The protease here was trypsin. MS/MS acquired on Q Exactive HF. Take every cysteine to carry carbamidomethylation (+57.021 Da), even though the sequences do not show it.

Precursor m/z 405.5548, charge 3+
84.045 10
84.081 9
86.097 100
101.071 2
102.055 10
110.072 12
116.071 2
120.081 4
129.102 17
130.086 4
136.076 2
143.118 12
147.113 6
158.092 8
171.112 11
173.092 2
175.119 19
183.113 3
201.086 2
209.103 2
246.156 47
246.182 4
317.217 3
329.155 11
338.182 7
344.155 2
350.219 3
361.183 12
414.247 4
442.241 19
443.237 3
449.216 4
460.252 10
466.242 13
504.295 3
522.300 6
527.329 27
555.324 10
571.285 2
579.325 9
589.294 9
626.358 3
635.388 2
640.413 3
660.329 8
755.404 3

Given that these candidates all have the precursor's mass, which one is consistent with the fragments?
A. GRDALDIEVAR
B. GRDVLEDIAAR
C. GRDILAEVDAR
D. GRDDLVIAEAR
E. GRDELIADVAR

GRDILAEVDAR (C). Matched b and y fragment ions: 4 for A, 4 for B, 11 for C, 4 for D and 7 for E.

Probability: 99%
Annotated peaks: 84.045 = Imm-E-H2O, 86.097 = Imm-L/I, 102.055 = Imm-E, 158.092 = y1-NH3, 173.092 = AE-CO internal, 175.119 = y1, 201.086 = AE internal, 246.156 = y2, 329.155 = b3, 344.155 = y3-NH3, 361.183 = y3, 414.247 = a4, 442.241 = b4, 460.252 = y4, 527.329 = a5, 555.324 = b5, 571.285 = y5-H2O, 589.294 = y5, 626.358 = b6, 660.329 = y6, 755.404 = b7
Further peaks fit a co-eluting peptide: VLHATILQYR/3 at m/z 405.24, with 338.182 = y2, 350.219 = b3, 466.242 = y3, 522.300 = b5, 579.325 = y4, 635.388 = b6